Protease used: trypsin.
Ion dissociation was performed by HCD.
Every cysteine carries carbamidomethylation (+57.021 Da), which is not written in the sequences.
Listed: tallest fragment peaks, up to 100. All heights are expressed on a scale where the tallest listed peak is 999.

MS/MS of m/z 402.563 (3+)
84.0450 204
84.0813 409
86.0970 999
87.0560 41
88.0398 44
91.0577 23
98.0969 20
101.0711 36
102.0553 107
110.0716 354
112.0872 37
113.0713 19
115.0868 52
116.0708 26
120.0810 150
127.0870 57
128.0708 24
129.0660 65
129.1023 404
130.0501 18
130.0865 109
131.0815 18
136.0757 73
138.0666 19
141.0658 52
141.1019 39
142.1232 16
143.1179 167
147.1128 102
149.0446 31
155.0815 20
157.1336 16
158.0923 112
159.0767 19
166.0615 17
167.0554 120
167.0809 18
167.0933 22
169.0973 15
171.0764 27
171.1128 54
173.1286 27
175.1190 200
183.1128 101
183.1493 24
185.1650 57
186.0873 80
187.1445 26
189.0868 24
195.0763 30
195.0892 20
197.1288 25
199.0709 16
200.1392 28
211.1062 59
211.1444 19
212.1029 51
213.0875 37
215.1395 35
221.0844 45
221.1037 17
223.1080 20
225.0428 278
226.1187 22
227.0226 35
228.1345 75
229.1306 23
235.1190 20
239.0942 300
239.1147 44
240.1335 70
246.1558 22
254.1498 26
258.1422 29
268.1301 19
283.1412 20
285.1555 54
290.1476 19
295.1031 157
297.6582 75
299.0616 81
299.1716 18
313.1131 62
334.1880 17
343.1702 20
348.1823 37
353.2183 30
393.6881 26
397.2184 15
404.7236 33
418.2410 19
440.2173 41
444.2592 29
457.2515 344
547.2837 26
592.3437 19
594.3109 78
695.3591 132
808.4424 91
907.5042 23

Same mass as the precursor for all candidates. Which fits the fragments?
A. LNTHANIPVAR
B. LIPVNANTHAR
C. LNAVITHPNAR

Best fit: C
Matching b and y ions: 3 for A, 2 for B and 13 for C.

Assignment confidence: 99%
Peak annotations: 175.1190 y1, 246.1558 y2, 457.2515 y4, 229.1306 y4++, 594.3109 y5, 297.6582 y5++, 695.3591 y6, 348.1823 y6++, 808.4424 y7, 404.7236 y7++, 907.5042 y8, 228.1345 b2, 299.1716 b3, 158.0923 y1-NH3, 343.1702 y3-NH3, 211.1062 b2-NH3, 200.1392 a2, 283.1412 int. PNA, 285.1555 int. NAV, 86.0970 immonium L/I, 87.0560 immonium N, 110.0716 immonium H, 112.0872 immonium R-NH3